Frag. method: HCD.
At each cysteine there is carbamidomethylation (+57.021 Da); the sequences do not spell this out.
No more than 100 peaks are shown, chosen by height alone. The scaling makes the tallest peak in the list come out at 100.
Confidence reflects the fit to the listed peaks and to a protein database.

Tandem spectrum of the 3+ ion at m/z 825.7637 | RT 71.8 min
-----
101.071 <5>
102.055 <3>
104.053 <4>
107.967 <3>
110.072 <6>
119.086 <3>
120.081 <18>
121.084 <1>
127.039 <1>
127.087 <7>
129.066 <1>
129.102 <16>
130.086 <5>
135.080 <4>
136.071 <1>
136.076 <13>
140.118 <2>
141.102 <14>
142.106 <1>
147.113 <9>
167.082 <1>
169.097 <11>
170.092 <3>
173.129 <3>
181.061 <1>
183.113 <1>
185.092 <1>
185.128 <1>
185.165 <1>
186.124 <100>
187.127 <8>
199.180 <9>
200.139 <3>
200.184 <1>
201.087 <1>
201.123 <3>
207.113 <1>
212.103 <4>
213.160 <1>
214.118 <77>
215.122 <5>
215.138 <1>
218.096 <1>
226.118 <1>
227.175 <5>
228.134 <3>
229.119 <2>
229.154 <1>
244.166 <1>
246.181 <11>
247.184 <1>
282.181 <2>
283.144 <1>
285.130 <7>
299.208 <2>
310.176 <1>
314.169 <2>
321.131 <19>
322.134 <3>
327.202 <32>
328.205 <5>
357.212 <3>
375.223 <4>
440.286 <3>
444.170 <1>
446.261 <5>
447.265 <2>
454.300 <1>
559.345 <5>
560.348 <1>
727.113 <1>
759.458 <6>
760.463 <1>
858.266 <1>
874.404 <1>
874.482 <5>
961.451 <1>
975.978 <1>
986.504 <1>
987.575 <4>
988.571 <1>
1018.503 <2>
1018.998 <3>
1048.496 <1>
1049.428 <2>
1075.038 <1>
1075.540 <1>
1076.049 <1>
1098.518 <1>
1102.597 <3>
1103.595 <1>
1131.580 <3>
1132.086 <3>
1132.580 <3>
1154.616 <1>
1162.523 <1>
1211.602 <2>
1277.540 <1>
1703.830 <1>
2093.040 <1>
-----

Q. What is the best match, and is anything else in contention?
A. NVILSM(ox)DNSRNLDLDSIIAEVK, 0.99

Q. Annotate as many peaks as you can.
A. 102.055 is imm. E, 104.053 is imm. M, 129.102 is y1-H2O+, 130.086 is y1-NH3+, 147.113 is y1+, 173.129 is int(LS-CO), 183.113 is int(LS-H2O), 185.128 is int(IA), 185.165 is int(VI-CO), 186.124 is a2+, 187.127 is a2+ isotope, 199.180 is int(IL-CO), 200.139 is int(NL-CO), 200.184 is int(IL-CO) isotope, 201.087 is int(AE), 201.123 is int(LS), 213.160 is int(VI), 214.118 is b2+, 215.122 is b2+ isotope, 227.175 is int(IL), 228.134 is int(NL), 229.119 is int(LD), 229.154 is y2-NH3+, 246.181 is y2+, 247.184 is y2+ isotope, 299.208 is a3+, 310.176 is b3-NH3+, 314.169 is int(IAE), 327.202 is b3+, 328.205 is b3+ isotope, 357.212 is y3-H2O+, 375.223 is y3+, 440.286 is b4+, 446.261 is y4+, 447.265 is y4+ isotope, 559.345 is y5+, 560.348 is y5+ isotope, 759.458 is y7+, 760.463 is y7+ isotope, 874.482 is y8+, 986.504 is y18-CH4SO++, 987.575 is y9+, 988.571 is y9+ isotope, 1018.503 is y18++, 1018.998 is y18++ isotope, 1075.038 is y19++, 1075.540 is y19++ isotope, 1076.049 is y19++ 2nd isotope, 1102.597 is y10+, 1103.595 is y10+ isotope, 1131.580 is y20++, 1132.086 is y20++ isotope, 1132.580 is y20++ 2nd isotope

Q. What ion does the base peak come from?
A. The peak at m/z 186.124 is the ion a2+, which here means the first 2 residues (NV), charge 1+, minus CO.

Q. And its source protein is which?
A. Keratin, type II cytoskeletal 2 epidermal (KRT2, P35908), residues 332 to 353.

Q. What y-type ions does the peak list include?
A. y1, y2, y3, y4, y5, y7, y8, y9, y10, y18, y19 and y20.